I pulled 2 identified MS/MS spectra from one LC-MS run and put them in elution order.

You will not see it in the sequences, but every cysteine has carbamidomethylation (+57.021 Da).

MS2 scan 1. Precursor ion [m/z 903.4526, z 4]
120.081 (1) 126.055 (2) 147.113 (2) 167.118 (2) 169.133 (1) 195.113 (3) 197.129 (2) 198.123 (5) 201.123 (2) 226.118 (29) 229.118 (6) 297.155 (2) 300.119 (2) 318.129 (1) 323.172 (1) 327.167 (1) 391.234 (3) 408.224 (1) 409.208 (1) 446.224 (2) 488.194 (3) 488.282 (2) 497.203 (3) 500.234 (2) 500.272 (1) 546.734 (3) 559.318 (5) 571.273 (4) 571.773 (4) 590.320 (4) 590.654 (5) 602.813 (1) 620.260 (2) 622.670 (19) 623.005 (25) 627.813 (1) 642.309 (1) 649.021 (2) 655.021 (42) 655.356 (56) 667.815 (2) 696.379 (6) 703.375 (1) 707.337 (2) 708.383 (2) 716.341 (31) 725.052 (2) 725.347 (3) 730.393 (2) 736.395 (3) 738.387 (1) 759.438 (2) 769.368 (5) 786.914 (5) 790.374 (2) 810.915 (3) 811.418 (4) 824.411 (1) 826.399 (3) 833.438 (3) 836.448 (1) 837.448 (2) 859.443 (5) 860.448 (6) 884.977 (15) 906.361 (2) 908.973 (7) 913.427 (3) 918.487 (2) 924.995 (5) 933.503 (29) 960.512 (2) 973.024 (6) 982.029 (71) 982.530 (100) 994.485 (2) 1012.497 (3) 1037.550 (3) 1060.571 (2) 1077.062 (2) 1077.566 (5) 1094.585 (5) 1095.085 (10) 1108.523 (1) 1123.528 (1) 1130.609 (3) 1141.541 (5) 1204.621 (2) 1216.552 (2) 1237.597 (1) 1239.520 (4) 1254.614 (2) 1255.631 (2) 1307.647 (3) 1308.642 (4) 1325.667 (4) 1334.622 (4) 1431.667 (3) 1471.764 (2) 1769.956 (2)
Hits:
1. TSELS[Phospho]PQTSVELAPQPPPVTGPIGSGVAHHANQVK - highly likely
Share of listed intensity explained: 70% | Bonds covered: 16 of 34 | Observed mass: 3609.781 Da | Residues the ladder does not order: T1-E3, L4-E11, L12-A13, P14-Q15, G21-I23, G24-S25, G26-A28, N32-V34
Ion assignments: 147.113 (y1) | 297.155 (internal APQ) | 300.119 (b3-H2O) | 318.129 (b3) | 323.172 (internal PQP) | 327.167 (internal PQT) | 391.234 (internal PPPV) | 488.282 (y4) | 500.234 (b5-H3PO4) | 559.318 (y5) | 590.320 (y18³⁺) | 590.654 (y18³⁺ 13C) | 602.813 (y12²⁺) | 622.670 (y19³⁺) | 623.005 (y19³⁺ 13C) | 642.309 (internal PQTSVE) | 655.021 (y20³⁺) | 655.356 (y20³⁺ 13C) | 696.379 (y6) | 725.347 (b7-H3PO4) | 736.395 (y15²⁺) | 786.914 (y16²⁺) | 826.399 (b8-H3PO4) | 833.438 (y7) | 836.448 (y17²⁺) | 884.977 (y18²⁺) | 906.361 (b8-H2O) | 913.427 (b9-H3PO4) | 924.995 (y19-NH3²⁺) | 933.503 (y19²⁺) | 973.024 (y20-H2O²⁺) | 982.029 (y20²⁺) | 982.530 (y20²⁺ 13C) | 1012.497 (b10-H3PO4) | 1037.550 (y21-NH3²⁺) | 1060.571 (y10) | 1094.585 (y22²⁺) | 1095.085 (y22²⁺ 13C) | 1141.541 (b11-H3PO4) | 1204.621 (y12) | 1239.520 (b11) | 1254.614 (b12-H3PO4) | 1325.667 (b13-H3PO4) | 1471.764 (y15)

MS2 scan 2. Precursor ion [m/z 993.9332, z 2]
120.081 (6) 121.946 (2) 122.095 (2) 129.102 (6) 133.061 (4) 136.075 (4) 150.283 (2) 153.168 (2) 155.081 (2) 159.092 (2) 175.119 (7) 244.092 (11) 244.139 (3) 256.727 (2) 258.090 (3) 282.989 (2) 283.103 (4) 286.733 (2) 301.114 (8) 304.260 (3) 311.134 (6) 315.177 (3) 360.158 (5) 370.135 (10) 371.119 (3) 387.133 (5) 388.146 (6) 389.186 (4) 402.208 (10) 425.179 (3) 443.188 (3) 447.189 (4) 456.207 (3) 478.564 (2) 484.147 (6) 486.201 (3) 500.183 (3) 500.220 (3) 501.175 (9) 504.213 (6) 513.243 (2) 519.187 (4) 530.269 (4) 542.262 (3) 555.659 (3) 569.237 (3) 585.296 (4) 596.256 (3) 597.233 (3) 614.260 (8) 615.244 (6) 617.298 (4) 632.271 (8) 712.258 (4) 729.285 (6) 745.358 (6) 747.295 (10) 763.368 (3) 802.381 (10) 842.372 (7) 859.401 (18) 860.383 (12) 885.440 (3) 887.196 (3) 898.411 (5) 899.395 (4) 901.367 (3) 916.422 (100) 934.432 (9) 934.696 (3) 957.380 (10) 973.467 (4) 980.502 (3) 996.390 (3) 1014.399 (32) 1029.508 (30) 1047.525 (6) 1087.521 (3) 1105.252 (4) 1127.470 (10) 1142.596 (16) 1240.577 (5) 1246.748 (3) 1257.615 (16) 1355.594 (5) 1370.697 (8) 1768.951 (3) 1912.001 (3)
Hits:
1. DQGSMLDLIGGGSQQSAS[Phospho]R - highly likely
2. DQGSMLDLIGGGSQQS[Phospho]ASR - less likely
Localization is not certain.
Share of listed intensity explained: 72% | Bonds covered: 12 of 18 | Observed mass: 1985.852 Da | Residues the ladder does not order: D1-Q2, G12-Q15, S16-S18
Ion assignments, assuming the first: 175.119 (y1) | 244.092 (b2) | 244.139 (y2-H3PO4) | 283.103 (b3-H2O) | 301.114 (b3) | 315.177 (y3-H3PO4) | 360.158 (internal MLD) | 370.135 (b4-H2O) | 371.119 (b4-NH3) | 388.146 (b4) | 389.186 (internal GSML) | 402.208 (y4-H3PO4) | 447.189 (internal SMLD) | 500.183 (y4) | 501.175 (b5-H2O) | 519.187 (b5) | 530.269 (y5-H3PO4) | 614.260 (b6-H2O) | 615.244 (b6-NH3) | 632.271 (b6) | 729.285 (b7-H2O) | 745.358 (y7-H3PO4) | 747.295 (b7) | 802.381 (y8-H3PO4) | 842.372 (b8-H2O) | 859.401 (y9-H3PO4) | 860.383 (b8) | 916.422 (y10-H3PO4) | 957.380 (y9) | 973.467 (b9) | 996.390 (y10-H2O) | 1014.399 (y10) | 1029.508 (y11-H3PO4) | 1087.521 (b11) | 1127.470 (y11) | 1142.596 (y12-H3PO4) | 1240.577 (y12) | 1257.615 (y13-H3PO4) | 1355.594 (y13) | 1370.697 (y14-H3PO4)

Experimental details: Peptides were produced with trypsin as the protease. Source instrument: Orbitrap Fusion.